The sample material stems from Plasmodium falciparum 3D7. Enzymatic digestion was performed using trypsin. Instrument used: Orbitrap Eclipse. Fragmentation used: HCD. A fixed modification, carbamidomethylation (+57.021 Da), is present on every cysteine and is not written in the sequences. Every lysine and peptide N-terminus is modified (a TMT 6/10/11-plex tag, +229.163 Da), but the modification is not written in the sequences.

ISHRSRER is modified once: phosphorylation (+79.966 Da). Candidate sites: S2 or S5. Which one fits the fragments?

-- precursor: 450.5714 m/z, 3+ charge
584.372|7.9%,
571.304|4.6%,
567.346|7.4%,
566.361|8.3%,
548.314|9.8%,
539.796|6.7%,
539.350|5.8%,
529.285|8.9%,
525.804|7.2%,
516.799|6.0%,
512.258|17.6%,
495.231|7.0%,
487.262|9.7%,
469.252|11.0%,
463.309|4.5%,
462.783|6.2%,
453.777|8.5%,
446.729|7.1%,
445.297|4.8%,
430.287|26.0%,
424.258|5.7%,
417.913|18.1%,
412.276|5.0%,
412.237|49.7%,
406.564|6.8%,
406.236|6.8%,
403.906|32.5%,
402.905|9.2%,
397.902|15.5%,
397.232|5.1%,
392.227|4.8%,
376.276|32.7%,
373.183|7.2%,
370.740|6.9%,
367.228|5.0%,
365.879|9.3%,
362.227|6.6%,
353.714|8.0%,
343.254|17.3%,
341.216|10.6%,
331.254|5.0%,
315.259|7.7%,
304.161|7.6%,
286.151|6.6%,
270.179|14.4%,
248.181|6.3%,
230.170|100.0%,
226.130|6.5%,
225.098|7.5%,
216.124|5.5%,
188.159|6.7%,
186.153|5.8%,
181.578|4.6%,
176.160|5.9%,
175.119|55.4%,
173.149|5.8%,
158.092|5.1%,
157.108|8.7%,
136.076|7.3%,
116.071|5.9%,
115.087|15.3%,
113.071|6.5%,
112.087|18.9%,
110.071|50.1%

A modification at S5 accounts for b4 2+ at 362.227, b2 at 430.287 and b3 at 567.346, whereas one at S2 does not. The residue carrying it is S5: ISHRS[Phospho]RER.

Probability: 99%
Matched peaks: intact tag 230.170, y1 175.119, imm. H 110.071, b2 430.287, imm. R-NH3 112.087, precursor-H3PO4 3+ 417.913, b1 343.254, y4-H3PO4 529.285, y1-H2O 157.108, b4-NH3 2+ 353.714, a1 315.259, y2 304.161, b3 567.346, y2-H2O 286.151, b4 2+ 362.227, a3 539.350, y1-NH3 158.092, b2-H2O 412.276